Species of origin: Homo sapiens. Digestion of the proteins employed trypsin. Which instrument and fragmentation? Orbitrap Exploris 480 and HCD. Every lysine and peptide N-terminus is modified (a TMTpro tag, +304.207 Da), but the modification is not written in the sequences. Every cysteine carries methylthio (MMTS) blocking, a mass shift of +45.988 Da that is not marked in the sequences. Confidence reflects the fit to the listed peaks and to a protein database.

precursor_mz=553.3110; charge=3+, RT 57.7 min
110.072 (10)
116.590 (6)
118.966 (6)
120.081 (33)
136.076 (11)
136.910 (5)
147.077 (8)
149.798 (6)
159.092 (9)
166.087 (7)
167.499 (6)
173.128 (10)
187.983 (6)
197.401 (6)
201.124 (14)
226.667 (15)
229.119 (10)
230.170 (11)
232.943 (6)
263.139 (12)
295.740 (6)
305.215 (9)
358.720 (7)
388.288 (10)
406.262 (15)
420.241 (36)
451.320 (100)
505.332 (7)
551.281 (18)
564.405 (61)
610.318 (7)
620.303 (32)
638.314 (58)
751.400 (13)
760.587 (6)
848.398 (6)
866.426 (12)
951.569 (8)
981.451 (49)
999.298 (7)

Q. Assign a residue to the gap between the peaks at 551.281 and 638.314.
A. They sit 87.033 apart, and that matches serine (S) (residue mass 87.032).

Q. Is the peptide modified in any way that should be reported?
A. No reportable modification.

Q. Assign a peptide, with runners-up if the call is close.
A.
1) DMSLDDIIK, probability 0.99

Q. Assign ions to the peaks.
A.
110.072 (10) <?>
116.590 (6) <?>
118.966 (6) <?>
120.081 (33) <?>
136.076 (11) <?>
136.910 (5) <?>
147.077 (8) <?>
149.798 (6) <?>
159.092 (9) <?>
166.087 (7) <?>
167.499 (6) <?>
173.128 (10) <int SL-CO>
187.983 (6) <?>
197.401 (6) <?>
201.124 (14) <int SL>
226.667 (15) <?>
229.119 (10) <int LD>
230.170 (11) <?>
232.943 (6) <?>
263.139 (12) <?>
295.740 (6) <?>
305.215 (9) <tag ion>
358.720 (7) <?>
388.288 (10) <?>
406.262 (15) <?>
420.241 (36) <b1+>
451.320 (100) <y1+>
505.332 (7) <?>
551.281 (18) <b2+>
564.405 (61) <y2+>
610.318 (7) <a3+>
620.303 (32) <b3-H2O+>
638.314 (58) <b3+>
751.400 (13) <b4+>
760.587 (6) <?>
848.398 (6) <?>
866.426 (12) <b5+>
951.569 (8) <?>
981.451 (49) <b6+>
999.298 (7) <?>

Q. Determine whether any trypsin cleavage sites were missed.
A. There are none.